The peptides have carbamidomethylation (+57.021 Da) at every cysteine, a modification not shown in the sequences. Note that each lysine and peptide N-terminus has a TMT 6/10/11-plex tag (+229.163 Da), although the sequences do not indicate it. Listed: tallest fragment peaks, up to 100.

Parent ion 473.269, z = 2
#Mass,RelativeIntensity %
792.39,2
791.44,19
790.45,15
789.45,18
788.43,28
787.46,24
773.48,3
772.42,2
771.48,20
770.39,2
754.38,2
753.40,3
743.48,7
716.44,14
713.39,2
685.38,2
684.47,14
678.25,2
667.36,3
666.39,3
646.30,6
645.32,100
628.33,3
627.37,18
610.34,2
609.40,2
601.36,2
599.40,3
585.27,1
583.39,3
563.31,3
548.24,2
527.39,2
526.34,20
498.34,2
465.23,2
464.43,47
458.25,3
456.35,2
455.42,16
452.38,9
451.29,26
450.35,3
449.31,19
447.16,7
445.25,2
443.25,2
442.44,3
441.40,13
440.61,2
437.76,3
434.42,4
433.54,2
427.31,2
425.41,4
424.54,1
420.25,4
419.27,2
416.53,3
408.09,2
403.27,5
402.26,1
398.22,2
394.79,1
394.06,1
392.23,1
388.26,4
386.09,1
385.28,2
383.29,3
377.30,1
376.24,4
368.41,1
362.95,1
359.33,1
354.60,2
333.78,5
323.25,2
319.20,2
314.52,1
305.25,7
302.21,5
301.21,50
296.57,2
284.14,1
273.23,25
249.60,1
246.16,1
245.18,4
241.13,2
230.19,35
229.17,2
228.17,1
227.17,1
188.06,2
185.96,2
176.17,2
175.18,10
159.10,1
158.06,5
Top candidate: APQTGSR
Confidence: 98%
PTMs: only the fixed ones
Calculated mass: 944.5242 Da
Intensity explained: 48%
Cleavages seen: 5 of 6
Species: Mus musculus
Neutral mass: 944.523 Da
Residues the ladder does not order: P2-Q3
Peak assignments: 175.18 -> y1, 319.20 -> y3, 420.25 -> y4, 645.32 -> y6, 301.21 -> b1, 526.34 -> b3, 627.37 -> b4, 684.47 -> b5, 771.48 -> b6, 245.18 -> y2-NH3, 403.27 -> y4-NH3, 609.40 -> b4-H2O, 666.39 -> b5-H2O, 753.40 -> b6-H2O, 273.23 -> a1, 498.34 -> a3, 599.40 -> a4, 743.48 -> a6, 464.43 -> p-H2O++, 527.39 -> b3 13C, 646.30 -> y6 13C, 685.38 -> b5 13C, 772.42 -> b6 13C

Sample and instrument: Sample species: Mus musculus. Proteins were digested with trypsin. Data were collected with CID fragmentation on Orbitrap Fusion Lumos. Fragment masses are of low resolution, good to about 0.5 m/z.